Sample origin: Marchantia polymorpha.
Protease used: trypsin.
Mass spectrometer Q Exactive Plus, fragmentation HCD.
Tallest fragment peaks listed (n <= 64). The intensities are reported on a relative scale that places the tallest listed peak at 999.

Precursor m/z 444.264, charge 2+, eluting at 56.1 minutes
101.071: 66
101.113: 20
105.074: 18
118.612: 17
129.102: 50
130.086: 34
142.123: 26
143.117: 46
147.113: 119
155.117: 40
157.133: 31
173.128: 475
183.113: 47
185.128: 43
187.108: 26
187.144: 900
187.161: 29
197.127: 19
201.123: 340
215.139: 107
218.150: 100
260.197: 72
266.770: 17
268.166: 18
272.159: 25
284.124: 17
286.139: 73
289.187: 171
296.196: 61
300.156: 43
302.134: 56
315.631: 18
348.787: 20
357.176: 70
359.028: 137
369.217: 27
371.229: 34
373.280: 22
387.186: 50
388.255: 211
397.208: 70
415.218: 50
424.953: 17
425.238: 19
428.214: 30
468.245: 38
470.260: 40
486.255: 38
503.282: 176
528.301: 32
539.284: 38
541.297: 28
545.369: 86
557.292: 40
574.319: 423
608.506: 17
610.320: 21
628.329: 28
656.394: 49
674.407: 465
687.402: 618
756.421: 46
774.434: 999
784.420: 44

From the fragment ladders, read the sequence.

The uncharged mass of the precursor at m/z 444.264 (2+) is 886.513 Da.

y ions: C-terminus first, starting mass water plus a proton (19.018):
y1 147.113: +128.095 = K
y2 218.150: +71.037 = A
y3 289.187: +71.037 = A
y4 388.255: +99.068 = V
y5 503.282: +115.027 = D
y6 574.319: +71.037 = A
y7 687.402: +113.083 = L/I
y8 774.434: +87.032 = S
The gap from the last y ion to the whole peptide (MH+) is 113.09, which corresponds to L/I

It matches ISLADVAAK, which is 886.512 Da by calculation. The ladders do not distinguish L from I.

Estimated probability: 99%
Interpreted peaks: 147.113 [y1], 218.150 [y2], 289.187 [y3], 388.255 [y4], 503.282 [y5], 574.319 [y6], 687.402 [y7], 774.434 [y8], 201.123 [b2], 129.102 [y1-H2O], 130.086 [y1-NH3], 272.159 [y3-NH3], 371.229 [y4-NH3], 486.255 [y5-NH3], 557.292 [y6-NH3], 756.421 [y8-H2O], 183.113 [b2-H2O], 296.196 [b3-H2O], 173.128 [a2], 157.133 [LA-CO internal], 185.128 [LA internal], 286.139 [ADV internal], 300.156 [LAD internal], 357.176 [ADVA internal], 387.186 [SLAD internal]
Another precursor seems to contribute: TIEATLLK/2 at m/z 444.77, with 215.139 [b2], 260.197 [y2], 373.280 [y3], 415.218 [b4], 545.369 [y5], 674.407 [y6]